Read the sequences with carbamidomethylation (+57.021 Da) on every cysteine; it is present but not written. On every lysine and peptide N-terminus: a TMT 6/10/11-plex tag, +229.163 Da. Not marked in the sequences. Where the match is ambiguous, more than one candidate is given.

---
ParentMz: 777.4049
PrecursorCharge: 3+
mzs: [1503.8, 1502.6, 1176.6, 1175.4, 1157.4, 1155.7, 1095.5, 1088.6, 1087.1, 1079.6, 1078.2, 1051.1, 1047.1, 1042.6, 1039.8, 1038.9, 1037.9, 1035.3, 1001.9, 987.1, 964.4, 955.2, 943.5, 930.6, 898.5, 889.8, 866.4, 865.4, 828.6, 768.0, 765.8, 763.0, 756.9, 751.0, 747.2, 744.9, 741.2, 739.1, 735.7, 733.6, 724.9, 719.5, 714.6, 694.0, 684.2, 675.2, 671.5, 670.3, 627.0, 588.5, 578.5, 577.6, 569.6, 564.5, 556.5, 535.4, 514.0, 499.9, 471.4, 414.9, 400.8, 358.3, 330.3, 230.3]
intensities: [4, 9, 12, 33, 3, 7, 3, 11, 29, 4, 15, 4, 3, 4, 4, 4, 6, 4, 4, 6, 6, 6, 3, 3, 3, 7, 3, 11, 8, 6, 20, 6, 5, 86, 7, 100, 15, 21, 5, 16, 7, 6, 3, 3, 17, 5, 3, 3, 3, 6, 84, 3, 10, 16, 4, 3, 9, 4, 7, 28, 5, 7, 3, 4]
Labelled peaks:
mz,ion
535.4,y4
865.4,y6
964.4,y7
1175.4,y9
1502.6,y12
930.6,y13++
987.1,y14++
358.3,b1
471.4,b2
828.6,b3
414.9,b3++
514.0,b5++
1155.7,b6
578.5,b6++
627.0,b7++
684.2,b8++
733.6,b9++
898.5,b11++
955.2,b12++
1157.4,y9-H2O
768.0,b10-H2O++
330.3,a1
866.4,y6 isotope
1176.6,y9 isotope
1503.8,y12 isotope
Likeliest peptide: QLKPTEPNVSY[Phospho]ICSR
Conf.: 85%
Alternative assignments: QLKPTEPNVS[Phospho]YICSR - 15%
The doubt is over which residue is modified.
Elemental formula: C93[13C]8H167N24[15N]2O32PS | Precursor error: +0.9 ppm | Explained intensity: 40% | Species: Saccharomyces cerevisiae | Observed mass: 2329.193 Da

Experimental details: The material is from Saccharomyces cerevisiae. Recorded for this sample: run type: fraction series; method: TMT 2-plex, multinotch SPS-MS3, Orbitrap Fusion; fraction: super-fraction 4. Fragment tolerance: 0.5 m/z.